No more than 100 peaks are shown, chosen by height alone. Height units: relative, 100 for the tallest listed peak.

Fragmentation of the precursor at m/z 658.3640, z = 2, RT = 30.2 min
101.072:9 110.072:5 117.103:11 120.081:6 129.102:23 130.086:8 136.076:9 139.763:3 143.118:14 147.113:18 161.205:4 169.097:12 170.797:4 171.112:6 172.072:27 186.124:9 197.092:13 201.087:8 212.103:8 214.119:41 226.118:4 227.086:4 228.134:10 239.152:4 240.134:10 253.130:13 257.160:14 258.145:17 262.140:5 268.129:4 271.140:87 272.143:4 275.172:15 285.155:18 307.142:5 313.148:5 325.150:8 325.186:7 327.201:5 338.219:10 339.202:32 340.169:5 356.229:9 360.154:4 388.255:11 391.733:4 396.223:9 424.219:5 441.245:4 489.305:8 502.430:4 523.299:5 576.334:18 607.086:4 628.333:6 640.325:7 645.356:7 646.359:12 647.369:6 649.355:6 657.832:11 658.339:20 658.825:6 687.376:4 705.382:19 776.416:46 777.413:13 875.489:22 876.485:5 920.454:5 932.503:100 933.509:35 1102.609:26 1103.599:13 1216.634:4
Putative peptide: VNGIGVAESTIQK, 99%
Mods: none
Theoretical neutral mass: 1314.7143 Da
Backbone bonds with an ion: 11 of 12
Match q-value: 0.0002
Precursor neutral mass: 1314.713 Da
Order not fixed by the main ion series: V1-N2
Peak labels: 101.072 [imm(Q)] | 129.102 [y1-H2O] | 130.086 [y1-NH3] | 143.118 [GI-CO internal] | 147.113 [y1] | 171.112 [GI internal] | 172.072 [NG internal] | 186.124 [a2] | 197.092 [b2-NH3] | 201.087 [AE internal] | 214.119 [b2] | 228.134 [GIG internal] | 253.130 [b3-H2O] | 257.160 [y2-H2O] | 258.145 [y2-NH3] | 271.140 [b3] | 272.143 [b3 13C] | 275.172 [y2] | 285.155 [NGI internal] | 327.201 [GIGV internal] | 388.255 [y3] | 424.219 [b5-NH3] | 441.245 [b5] | 489.305 [y4] | 523.299 [y10++] | 576.334 [y5] | 649.355 [precursor-H2O++] | 687.376 [y6-H2O] | 705.382 [y6] | 776.416 [y7] | 777.413 [y7 13C] | 875.489 [y8] | 876.485 [y8 13C] | 932.503 [y9] | 933.509 [y9 13C] | 1102.609 [y11]

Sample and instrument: Protease used: trypsin. Instrument: Q Exactive HF, HCD.